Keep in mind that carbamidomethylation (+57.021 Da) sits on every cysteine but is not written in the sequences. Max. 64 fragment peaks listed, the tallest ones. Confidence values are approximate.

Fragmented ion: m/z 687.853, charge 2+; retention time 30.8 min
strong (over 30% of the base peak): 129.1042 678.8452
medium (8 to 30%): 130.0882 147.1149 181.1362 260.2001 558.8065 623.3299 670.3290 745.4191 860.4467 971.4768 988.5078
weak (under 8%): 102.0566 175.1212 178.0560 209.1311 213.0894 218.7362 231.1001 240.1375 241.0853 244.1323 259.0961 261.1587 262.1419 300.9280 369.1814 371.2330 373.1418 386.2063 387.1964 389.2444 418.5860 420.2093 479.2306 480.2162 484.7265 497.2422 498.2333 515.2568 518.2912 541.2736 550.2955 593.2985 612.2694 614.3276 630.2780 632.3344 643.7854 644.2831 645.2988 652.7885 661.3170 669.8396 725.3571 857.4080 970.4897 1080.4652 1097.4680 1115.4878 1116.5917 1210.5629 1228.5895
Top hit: EEKQDLNEELK (confidence 99%)
Modified residues: none | Molecular formula: C57H95N15O24 | Calculated mass: 1373.6674 Da | Cleavages seen: 10 of 10 | Protein's organism: Carnobacterium maltaromaticum
What each peak is: precursor-H2O++ = 678.8452 | y1-H2O+ = 129.1042 | y7+ = 860.4467 | y9++ = 558.8065 | y1+ = 147.1149 | y8+ = 988.5078 | y2+ = 260.2001 | y6+ = 745.4191 | y1-NH3+ = 130.0882 | y8-NH3+ = 971.4768 | y10++ = 623.3299 | y5+ = 632.3344 | b4-H2O+ = 497.2422 | b3-H2O+ = 369.1814 | b5-H2O+ = 612.2694 | y4+ = 518.2912 | y3-H2O+ = 371.2330 | a2+ = 231.1001 | a1+ = 102.0566 | y8-H2O+ = 970.4897 | b2-H2O+ = 241.0853 | y5-H2O+ = 614.3276 | y3+ = 389.2444 | b2+ = 259.0961 | b4+ = 515.2568 | y9-NH3++ = 550.2955 | b5+ = 630.2780 | b3+ = 387.1964 | int EKQ = 386.2063 | b6-H2O+ = 725.3571 | int NEE = 373.1418 | b7+ = 857.4080 | b8-H2O++ = 484.7265 | b10+ = 1228.5895

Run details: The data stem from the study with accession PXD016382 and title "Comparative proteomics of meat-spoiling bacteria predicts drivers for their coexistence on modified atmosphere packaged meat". The sample: material: bacterial cells; medium: meat simulation medium; time: exponential growth phase. The proteins underwent trypsin digestion. Instrument used: Q Exactive HF-X. Fragmentation used: HCD.